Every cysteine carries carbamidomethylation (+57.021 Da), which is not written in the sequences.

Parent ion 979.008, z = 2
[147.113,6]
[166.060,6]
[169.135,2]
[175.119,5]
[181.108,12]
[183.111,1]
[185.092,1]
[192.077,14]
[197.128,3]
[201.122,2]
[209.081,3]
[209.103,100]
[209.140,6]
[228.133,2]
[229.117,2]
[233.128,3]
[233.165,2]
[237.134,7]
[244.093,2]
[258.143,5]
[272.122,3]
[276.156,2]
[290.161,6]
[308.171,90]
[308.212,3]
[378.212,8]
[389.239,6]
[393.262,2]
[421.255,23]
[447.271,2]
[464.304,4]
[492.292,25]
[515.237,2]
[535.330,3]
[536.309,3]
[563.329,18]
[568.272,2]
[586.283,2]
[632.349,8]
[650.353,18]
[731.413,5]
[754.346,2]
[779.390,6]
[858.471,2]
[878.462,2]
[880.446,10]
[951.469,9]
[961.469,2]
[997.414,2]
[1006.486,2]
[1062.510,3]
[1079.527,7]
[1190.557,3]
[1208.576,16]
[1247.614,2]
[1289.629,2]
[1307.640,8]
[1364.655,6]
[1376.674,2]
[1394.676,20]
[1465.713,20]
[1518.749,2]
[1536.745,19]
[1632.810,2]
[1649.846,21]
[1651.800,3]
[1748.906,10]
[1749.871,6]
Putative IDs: {"AHVLAASVEQATENFLEK": "99%"}
Formula: C86H137N23O29 | Calculated monoisotopic mass: 1955.9953 Da | Matched intensity: 85% | Bond coverage: 16 of 17 | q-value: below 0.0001 | Protein: Catenin alpha-1 (CTNNA1, P35221) | Protein positions: 58-75 | Protein's organism: Homo sapiens | Precursor neutral mass: 1956.001 Da | Order not shown by the fragments: A1-H2
Peak annotations:
147.11: y1
181.11: a2
201.12: internal VE-CO
209.10: b2
209.14: internal HV-CO
229.12: internal VE
237.13: internal HV
244.09: internal EN
258.14: y2-H2O
276.16: y2
290.16: b3-H2O
308.17: b3
389.24: y3
393.26: a4
421.26: b4
492.29: b5
535.33: a6
536.31: y4
563.33: b6
632.35: b7-H2O
650.35: b7
731.41: b8-H2O
779.39: y6
878.46: b9
880.45: y7
951.47: y8
1062.51: y9-NH3
1079.53: y9
1190.56: y10-H2O
1208.58: y10
1289.63: b13-H2O
1307.64: b13
1376.67: y12-H2O
1394.68: y12
1465.71: y13
1518.75: y14-H2O
1536.75: y14
1632.81: y15-NH3
1649.85: y15
1748.91: y16

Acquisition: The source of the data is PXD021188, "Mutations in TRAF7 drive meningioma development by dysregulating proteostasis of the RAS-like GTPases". The biological material was derived from Homo sapiens. Experimental condition: material: primary meningeal cells; extract: tryptic digest, total proteome. The protease here was trypsin. The experiment used Q Exactive HF as its mass spectrometer.